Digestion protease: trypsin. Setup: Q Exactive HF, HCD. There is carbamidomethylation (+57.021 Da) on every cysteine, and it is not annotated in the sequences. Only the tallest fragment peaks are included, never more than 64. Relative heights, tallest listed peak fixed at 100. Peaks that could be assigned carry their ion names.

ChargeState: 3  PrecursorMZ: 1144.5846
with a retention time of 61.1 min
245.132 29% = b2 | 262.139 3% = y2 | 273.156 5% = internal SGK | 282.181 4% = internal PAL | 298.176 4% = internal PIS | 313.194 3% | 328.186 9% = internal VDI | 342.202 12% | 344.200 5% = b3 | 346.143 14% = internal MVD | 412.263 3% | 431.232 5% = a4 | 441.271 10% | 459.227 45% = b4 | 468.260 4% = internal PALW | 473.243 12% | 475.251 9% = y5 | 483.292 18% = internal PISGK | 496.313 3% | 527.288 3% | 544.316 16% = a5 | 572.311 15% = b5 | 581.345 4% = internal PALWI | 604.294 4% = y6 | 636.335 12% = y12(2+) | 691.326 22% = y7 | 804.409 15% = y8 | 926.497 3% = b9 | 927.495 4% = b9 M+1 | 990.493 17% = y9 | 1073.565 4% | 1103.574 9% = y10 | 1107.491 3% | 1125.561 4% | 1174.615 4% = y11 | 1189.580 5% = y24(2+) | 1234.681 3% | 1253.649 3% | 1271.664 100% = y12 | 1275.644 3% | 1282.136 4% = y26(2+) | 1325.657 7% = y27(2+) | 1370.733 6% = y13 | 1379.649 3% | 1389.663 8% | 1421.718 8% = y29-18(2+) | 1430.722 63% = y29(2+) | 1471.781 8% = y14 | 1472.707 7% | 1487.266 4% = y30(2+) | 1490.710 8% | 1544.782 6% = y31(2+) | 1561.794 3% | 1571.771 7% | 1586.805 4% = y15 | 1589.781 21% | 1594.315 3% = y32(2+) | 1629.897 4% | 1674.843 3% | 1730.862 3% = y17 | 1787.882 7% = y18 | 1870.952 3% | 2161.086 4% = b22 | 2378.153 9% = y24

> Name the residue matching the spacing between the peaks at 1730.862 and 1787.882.
Gap 57.020: glycine (G), residue mass 57.021.

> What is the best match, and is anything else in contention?
LMVDIPISGKPGTSTFGGSDTVPALWISEGGVDK
Estimated confidence: 99%